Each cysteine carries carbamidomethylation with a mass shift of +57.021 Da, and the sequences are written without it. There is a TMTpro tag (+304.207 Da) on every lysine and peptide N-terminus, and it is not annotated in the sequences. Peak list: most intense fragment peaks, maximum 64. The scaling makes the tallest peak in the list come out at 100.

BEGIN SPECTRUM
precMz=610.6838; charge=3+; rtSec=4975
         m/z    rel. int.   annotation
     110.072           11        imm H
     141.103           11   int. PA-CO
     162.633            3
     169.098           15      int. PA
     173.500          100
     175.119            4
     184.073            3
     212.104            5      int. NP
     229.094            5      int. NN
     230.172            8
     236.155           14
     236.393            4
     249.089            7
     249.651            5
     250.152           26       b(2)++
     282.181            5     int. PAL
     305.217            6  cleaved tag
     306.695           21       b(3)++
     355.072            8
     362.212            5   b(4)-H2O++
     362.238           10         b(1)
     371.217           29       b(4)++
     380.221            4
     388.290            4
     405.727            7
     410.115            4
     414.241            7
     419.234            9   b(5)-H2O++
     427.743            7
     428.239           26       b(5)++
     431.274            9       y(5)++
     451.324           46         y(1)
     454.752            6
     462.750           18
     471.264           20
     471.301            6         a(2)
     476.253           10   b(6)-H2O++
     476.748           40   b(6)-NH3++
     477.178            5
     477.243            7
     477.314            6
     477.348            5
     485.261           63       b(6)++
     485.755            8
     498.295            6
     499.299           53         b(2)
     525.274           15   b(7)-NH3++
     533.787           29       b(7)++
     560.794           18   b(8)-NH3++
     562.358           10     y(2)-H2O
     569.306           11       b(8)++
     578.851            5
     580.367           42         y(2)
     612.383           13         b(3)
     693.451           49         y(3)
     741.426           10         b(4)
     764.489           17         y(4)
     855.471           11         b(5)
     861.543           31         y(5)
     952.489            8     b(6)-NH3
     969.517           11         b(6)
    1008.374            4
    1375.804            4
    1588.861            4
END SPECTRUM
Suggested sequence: GHLENNPALEK (99%)
Mods: only the fixed ones; Formula: C68[13C]14H134N18[15N]4O24; Monoisotopic mass: 1829.0292 Da; Precursor mass error: +0.2 ppm; Backbone bonds with an ion: 10 of 10; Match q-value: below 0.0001; Organism: Mus musculus; Residues whose order the peaks leave open: none

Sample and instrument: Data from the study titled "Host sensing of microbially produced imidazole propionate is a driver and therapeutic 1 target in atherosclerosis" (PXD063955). The analysed material came from Mus musculus. Digest: trypsin. Spectra were recorded on Orbitrap Fusion using HCD fragmentation.